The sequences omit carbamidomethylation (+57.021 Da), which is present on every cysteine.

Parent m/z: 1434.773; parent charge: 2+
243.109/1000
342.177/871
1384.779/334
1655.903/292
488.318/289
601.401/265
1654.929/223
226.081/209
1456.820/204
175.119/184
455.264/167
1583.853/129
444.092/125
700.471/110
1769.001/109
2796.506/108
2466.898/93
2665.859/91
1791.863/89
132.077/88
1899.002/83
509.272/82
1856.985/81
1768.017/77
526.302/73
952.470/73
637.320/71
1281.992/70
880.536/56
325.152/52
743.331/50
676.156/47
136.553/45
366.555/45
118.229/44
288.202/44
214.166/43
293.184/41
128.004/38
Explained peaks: 175.119 y1; 288.202 y2; 488.318 y4; 601.401 y5; 700.471 y6; 1384.779 y12; 1654.929 y15; 1768.017 y16; 243.109 b2; 342.177 b3; 455.264 b4; 526.302 b5; 226.081 b2-NH3; 325.152 b3-NH3; 509.272 b5-NH3; 637.320 b6-NH3; 952.470 b10-H2O
Suggested sequence: NQVLAQSGTAMLAQANNNTQLVLSLLR, 90%
Modifications: none
Elemental formula: C121H210N38O40S
Protein: Flagellin (flaB, A0A0B7GSK7)
Residues: 260-286
Observed mass: 2867.531 Da
Residues the ladder does not order: N1-Q2, Q6-M11, A13-A15, N16-L21, S24-L25

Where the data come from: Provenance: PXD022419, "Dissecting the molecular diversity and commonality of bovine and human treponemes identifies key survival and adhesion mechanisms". Proteins were cut into peptides with trypsin. Instrument of acquisition: Q Exactive.